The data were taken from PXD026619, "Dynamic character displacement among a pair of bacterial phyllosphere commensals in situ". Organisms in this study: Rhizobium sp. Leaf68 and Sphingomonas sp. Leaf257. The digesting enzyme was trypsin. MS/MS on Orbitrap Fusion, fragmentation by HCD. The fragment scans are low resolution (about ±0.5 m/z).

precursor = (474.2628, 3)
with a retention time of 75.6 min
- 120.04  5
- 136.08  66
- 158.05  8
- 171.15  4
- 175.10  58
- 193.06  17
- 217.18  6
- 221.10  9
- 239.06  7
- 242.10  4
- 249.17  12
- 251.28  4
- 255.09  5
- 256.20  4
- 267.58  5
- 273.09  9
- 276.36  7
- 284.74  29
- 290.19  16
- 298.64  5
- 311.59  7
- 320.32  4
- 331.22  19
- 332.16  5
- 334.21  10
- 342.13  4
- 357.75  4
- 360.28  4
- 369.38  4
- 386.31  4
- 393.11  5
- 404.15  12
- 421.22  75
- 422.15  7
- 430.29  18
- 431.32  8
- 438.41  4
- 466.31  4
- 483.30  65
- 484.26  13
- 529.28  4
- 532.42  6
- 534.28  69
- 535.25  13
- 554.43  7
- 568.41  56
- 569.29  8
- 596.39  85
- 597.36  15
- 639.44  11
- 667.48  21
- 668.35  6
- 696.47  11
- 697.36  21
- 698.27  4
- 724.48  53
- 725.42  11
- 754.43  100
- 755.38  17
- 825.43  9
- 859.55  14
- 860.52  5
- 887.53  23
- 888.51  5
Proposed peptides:
1) VRLNLAGYIMDR (0.99)
Modifications: none
Formula: C62H105N19O17S
Explained intensity: 76%
Bonds covered: 9 of 11
Order not shown by the fragments: V1-L3
Annotation: {"136.08": "imm. Y", "158.05": "y1-17", "175.10": "y1", "273.09": "y2-17", "290.19": "y2", "334.21": "b6^2+", "369.38": "b3", "404.15": "y3-17 or y7-18^2+", "421.22": "y3", "422.15": "y3 iso1", "466.31": "b4-17", "483.30": "b4", "484.26": "b4 iso1", "534.28": "y4", "535.25": "y4 iso1", "568.41": "a5", "596.39": "b5", "597.36": "b5 iso1", "667.48": "b6", "668.35": "b6 iso1", "697.36": "y5", "698.27": "y5 iso1", "724.48": "b7", "725.42": "b7 iso1", "754.43": "y6", "755.38": "y6 iso1", "825.43": "y7", "887.53": "b8", "888.51": "b8 iso1"}